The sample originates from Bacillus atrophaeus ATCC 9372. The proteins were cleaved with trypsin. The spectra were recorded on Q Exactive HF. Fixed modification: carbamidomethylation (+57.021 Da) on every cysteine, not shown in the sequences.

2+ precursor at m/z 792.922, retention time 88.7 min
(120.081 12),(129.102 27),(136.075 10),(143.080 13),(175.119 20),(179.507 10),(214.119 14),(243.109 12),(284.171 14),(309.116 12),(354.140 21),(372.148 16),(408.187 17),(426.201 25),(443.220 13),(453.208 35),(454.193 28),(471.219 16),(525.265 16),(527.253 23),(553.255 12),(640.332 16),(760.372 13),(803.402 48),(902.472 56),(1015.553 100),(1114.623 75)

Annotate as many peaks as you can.
y2 (284.171); y4 (527.253); y5 (640.332); y6 (803.402); y7 (902.472); y8 (1015.553); y9 (1114.623); b4 (372.148); b5 (471.219); y1-18 (129.102); y7-17^2+ (443.220); b4-18 (354.140); b5-18 (453.208); b5-17 (454.193); b6-17 (553.255); NV internal (214.119); GAN internal (243.109); immonium Y (136.075)

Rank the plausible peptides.
EGANVVIVYLNEHK
Confidence: secure, 99%
Other possibilities: none found